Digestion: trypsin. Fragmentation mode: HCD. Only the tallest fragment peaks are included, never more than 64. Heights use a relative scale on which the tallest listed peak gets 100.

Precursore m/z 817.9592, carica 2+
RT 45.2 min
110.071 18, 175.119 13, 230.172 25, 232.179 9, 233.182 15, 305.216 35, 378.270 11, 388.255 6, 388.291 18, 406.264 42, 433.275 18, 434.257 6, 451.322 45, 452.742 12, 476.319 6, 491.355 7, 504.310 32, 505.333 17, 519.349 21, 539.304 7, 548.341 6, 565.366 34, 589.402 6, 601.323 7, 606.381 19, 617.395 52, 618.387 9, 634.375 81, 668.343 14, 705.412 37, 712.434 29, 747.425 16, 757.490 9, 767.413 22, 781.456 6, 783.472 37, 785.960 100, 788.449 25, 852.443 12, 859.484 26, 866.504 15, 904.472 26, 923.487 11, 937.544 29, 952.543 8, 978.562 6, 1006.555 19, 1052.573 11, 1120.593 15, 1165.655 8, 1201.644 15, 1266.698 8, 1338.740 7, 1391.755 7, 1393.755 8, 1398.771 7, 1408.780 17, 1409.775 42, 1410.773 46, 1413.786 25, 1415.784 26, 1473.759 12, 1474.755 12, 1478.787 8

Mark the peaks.
parent-64^2 at 785.960; b3 at 634.375; y1 at 451.322; b1 at 406.264; b4 at 705.412; y4 at 783.472; tag ion at 305.216; y2 at 565.366; y3 at 712.434; y6-64 at 937.544; b6-64 at 859.484; b5-64 at 788.449; b2 at 519.349; a3 at 606.381; b7-64 at 1006.555; b8-64 at 1120.593; y5-64 at 866.504; b5 at 852.443; a1 at 378.270; b6 at 923.487; y7-64 at 1052.573; y8-64 at 1165.655; a2 at 491.355; y2-17 at 548.341

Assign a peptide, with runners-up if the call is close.
1. (+304.21)-TLDAM(+15.99)AFNK(+304.21) [0.99]

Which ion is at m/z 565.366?
The peak at m/z 565.366 is assigned to y2, which represents the last 2 residues (NK), charge 1+.